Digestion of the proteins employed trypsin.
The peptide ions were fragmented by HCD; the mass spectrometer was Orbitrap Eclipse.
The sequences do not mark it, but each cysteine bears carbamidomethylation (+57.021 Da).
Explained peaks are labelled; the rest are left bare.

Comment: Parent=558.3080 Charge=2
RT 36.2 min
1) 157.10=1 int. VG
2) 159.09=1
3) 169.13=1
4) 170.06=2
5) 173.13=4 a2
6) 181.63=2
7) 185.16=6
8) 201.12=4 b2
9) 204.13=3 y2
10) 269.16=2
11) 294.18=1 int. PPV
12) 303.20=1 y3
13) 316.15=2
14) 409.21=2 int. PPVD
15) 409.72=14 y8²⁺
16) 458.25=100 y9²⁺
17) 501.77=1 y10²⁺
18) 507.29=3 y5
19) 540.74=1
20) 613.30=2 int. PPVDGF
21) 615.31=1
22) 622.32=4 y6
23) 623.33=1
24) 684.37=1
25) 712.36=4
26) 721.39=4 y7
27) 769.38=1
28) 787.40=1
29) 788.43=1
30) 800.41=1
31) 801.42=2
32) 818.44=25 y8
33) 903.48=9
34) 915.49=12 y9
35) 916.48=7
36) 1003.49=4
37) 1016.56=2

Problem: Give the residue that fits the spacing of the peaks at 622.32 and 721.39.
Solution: The separation is 99.07, consistent with valine (V) at residue mass 99.07.

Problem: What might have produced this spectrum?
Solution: LSPPVDGFVGK
Probability correct: 99%

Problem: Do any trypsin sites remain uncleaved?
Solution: None were missed.

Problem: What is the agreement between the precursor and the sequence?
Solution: We calculate m/z 558.3084, so the error is -0.7 ppm.